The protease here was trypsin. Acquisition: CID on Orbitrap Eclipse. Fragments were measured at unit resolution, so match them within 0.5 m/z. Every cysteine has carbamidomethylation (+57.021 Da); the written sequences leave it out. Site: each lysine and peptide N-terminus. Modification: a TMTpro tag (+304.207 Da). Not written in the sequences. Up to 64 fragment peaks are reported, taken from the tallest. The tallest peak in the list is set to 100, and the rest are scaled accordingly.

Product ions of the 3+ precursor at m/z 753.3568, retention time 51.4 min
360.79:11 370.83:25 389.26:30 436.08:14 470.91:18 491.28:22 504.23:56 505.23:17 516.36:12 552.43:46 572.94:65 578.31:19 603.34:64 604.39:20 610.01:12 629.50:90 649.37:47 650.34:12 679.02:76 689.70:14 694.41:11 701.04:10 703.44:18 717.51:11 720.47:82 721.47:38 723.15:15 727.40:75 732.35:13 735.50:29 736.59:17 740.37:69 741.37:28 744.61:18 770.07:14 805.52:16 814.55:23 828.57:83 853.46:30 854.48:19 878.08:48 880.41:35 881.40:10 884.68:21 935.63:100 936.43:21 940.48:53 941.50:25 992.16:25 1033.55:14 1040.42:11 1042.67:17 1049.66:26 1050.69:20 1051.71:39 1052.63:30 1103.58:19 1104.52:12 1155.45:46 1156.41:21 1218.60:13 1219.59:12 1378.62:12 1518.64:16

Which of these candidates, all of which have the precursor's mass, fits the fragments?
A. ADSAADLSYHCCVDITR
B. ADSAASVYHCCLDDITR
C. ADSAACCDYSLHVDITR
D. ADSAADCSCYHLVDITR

The answer is C.

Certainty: almost certain
Peak labels: b5(2+) = 360.79, y6(2+) = 370.83, y3 = 389.26, y8(2+) = 470.91, b2 = 491.28, y4 = 504.23, y4 isotope = 505.23, y9(2+) = 552.43, b3 = 578.31, y5 = 603.34, y5 isotope = 604.39, y10(2+) = 610.01, b4 = 649.37, b4 isotope = 650.34, y11(2+) = 689.70, b10-18(2+) = 694.41, b10(2+) = 703.44, b5 = 720.47, b5 isotope = 721.47, y6 = 740.37, y6 isotope = 741.37, y12(2+) = 770.07, y13(2+) = 805.52, b12(2+) = 828.57, y7 = 853.46, y7 isotope = 854.48, b13(2+) = 878.08, b6 = 880.41, b6 isotope = 881.40, y15(2+) = 884.68, b14(2+) = 935.63, y8 = 940.48, y8 isotope = 941.50, b15(2+) = 992.16, b16-18(2+) = 1033.55, b7 = 1040.42, b16(2+) = 1042.67, y9 = 1103.58, y9 isotope = 1104.52, b8 = 1155.45, b8 isotope = 1156.41, y10 = 1218.60, y10 isotope = 1219.59, y11 = 1378.62, b11 = 1518.64